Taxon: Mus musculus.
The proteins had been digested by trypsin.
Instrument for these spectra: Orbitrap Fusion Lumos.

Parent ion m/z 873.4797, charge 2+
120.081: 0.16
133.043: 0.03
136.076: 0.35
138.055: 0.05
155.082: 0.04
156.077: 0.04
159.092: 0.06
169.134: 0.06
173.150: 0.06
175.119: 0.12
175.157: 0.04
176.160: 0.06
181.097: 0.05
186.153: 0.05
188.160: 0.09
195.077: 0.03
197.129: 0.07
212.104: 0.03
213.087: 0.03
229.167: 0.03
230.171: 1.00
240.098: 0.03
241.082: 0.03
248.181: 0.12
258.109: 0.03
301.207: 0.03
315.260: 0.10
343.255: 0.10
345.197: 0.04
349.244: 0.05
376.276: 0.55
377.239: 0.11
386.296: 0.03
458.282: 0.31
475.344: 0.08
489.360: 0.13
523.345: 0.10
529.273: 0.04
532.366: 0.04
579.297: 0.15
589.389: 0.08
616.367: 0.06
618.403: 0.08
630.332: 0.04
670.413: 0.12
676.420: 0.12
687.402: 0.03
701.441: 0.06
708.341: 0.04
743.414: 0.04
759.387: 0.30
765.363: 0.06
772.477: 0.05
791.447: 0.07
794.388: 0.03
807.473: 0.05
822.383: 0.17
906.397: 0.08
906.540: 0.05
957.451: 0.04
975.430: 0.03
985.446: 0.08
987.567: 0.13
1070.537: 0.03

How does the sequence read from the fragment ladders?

Precursor m/z 873.4797 at 2+ works out to 1744.945 Da neutral mass.

Stepping through the y ions from the C-terminus, beginning from water plus a proton (19.018):
y1 376.276: +357.258 = K(+229.16)
y2 475.344: +99.068 = V
y3 532.366: +57.022 = G
y4 589.389: +57.023 = G
y5 676.420: +87.031 = S
y6 791.447: +115.027 = D
y8 987.567: +196.120 = a gap that fits P + V (order open)
Difference between MH+ and the last y ion: 758.39 = a gap of unknown composition

Start at 1.007 (a proton) and follow the b series from the N-terminus:
b1 343.255: +342.248 = L/I with the terminal +229.16
b2 458.282: +115.027 = D
b4 759.387: +301.105 = a gap that fits D + W (order open)
b? 1070.537: +311.150 = a gap of unknown composition

Putting the steps together: (+229.16)-LD[301.105 Da][196.120 Da]DSGGVK(+229.16). This is not a full sequence. Any L could be I.

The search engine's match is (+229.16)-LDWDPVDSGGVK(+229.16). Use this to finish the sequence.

The gap of 301.105 is WD, calculated 301.106.
The gap of 196.120 is PV, calculated 196.121.
Its calculated mass is 1744.940 Da, and the precursor gives 1744.945.

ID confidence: 0.99
Marked peaks: immonium W = 159.092 | cleaved tag = 230.171 | a1 = 315.260 | b1 = 343.255 | y1 = 376.276 | b2 = 458.282 | y2 = 475.344 | y3 = 532.366 | y4 = 589.389 | a3 = 616.367 | y5 = 676.420 | b4 = 759.387 | y6 = 791.447 | y8 = 987.567 | b7 = 1070.537